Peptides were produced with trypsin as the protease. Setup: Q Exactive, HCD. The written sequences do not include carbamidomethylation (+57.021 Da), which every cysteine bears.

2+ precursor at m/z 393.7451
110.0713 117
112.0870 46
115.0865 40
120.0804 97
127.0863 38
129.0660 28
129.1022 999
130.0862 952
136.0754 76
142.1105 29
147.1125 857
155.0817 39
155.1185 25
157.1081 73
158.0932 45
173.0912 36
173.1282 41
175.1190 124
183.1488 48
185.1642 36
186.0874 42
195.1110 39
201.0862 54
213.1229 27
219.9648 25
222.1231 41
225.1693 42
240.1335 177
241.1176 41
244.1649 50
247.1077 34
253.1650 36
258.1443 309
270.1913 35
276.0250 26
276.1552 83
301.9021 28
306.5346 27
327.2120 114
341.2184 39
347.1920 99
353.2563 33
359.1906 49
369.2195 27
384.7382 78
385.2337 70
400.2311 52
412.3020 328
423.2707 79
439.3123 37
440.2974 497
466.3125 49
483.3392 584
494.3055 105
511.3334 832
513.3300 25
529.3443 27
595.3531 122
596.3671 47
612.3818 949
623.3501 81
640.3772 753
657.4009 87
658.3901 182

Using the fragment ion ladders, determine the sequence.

A precursor at m/z 393.7451 with charge 2+ means a neutral mass of 785.476 Da.

y series read C-terminus first; origin at water plus a proton (19.018):
y1 147.1125: +128.0947 = K
y2 276.1552: +129.0427 = E
y3 347.1920: +71.0368 = A
Step from the last y ion to MH+: 439.29 = a gap, not read here

b ladder (N-terminus first), start = proton (1.007):
b2 270.1913: +269.1840 = a gap (could be L/I + R, in either order)
b3 327.2120: +57.0207 = G
b4 440.2974: +113.0854 = L/I
b5 511.3334: +71.0360 = A
b6 640.3772: +129.0438 = E
Step from the last b ion to MH+ less water: 128.10 = K

Sequence with mass gaps: {269.1840}GLAEK. L is written for L/I.

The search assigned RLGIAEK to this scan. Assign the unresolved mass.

- RL: calculated 269.185, observed 269.1840
Total: 785.476 Da calculated, 785.476 Da from the precursor.

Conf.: 98%
Peak identities: {"147.1125": "y1", "276.1552": "y2", "347.1920": "y3", "270.1913": "b2", "327.2120": "b3", "440.2974": "b4", "511.3334": "b5", "640.3772": "b6", "129.1022": "y1-H2O", "130.0862": "y1-NH3", "258.1443": "y2-H2O", "253.1650": "b2-NH3", "423.2707": "b4-NH3", "494.3055": "b5-NH3", "623.3501": "b6-NH3", "412.3020": "a4", "483.3392": "a5", "612.3818": "a6", "384.7382": "prec-H2O(2+)", "385.2337": "prec-NH3(2+)", "173.0912": "internal AE-CO", "201.0862": "internal AE", "112.0870": "immonium R-NH3"}